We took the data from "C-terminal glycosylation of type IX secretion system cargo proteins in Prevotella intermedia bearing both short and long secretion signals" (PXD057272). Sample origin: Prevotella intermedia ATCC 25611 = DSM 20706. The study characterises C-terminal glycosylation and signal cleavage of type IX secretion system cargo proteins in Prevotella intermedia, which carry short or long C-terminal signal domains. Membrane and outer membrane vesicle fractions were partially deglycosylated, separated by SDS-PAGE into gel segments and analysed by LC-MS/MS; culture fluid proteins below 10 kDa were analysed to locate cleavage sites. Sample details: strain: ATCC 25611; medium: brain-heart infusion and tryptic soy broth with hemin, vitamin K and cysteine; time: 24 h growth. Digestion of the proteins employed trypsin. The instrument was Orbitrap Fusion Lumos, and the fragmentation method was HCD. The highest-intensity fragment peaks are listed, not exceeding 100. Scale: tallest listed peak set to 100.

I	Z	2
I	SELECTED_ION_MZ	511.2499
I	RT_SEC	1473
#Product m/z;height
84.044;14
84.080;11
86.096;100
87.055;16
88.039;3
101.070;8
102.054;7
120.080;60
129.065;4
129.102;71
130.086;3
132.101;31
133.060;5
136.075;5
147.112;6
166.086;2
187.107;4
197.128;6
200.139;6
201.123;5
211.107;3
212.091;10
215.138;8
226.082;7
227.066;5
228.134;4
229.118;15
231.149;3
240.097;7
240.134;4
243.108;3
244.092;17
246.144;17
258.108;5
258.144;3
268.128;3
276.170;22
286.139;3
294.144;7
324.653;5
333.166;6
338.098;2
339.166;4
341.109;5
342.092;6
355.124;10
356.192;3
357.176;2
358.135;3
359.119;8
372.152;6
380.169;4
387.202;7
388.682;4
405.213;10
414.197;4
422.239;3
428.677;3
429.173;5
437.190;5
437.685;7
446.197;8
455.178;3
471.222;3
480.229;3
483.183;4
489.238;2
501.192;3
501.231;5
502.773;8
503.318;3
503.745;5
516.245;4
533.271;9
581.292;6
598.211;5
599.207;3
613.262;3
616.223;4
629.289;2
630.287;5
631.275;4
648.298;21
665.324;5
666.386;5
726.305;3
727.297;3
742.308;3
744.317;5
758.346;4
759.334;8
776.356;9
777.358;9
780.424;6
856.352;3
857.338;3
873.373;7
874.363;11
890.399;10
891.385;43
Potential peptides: {"FKEQDQNL": "99%"}
PTMs: none | Calculated mass: 1020.4876 Da | Error: -2.3 ppm | Backbone bonds with an ion: 6 of 7 | Residues the ladder does not order: F1-K2
Explained peaks: 86.096 imm. L/I, 120.080 imm. F, 132.101 y1, 276.170 b2, 648.298 b5, 246.144 y2, 244.092 QD internal, 87.055 imm. N, 229.118 y2-17, 84.044 imm. E-18, 84.080 imm. K-17, 405.213 b3, 890.399 b7, 533.271 b4, 776.356 b6, 101.070 imm. Q, 759.334 b6-17, 102.054 imm. E, 873.373 b7-17, 387.202 b3-18, 240.097 EQ-18 internal, 372.152 QDQ internal, 630.287 b5-18, 324.653 b5(2+), 258.108 EQ internal, 437.190 b7-17(2+), 501.231 KEQD internal, 516.245 b4-17, 380.169 b6-17(2+), 631.275 b5-17, 388.682 b6(2+), 228.134 y2-18, 758.346 b6-18, 240.134 KE-18 internal, 258.144 KE internal, 358.135 DQN internal, 501.192 EQDQ internal, 471.222 y4-18, 88.039 imm. D, 243.108 QN internal, 356.192 y3-18, 357.176 y3-17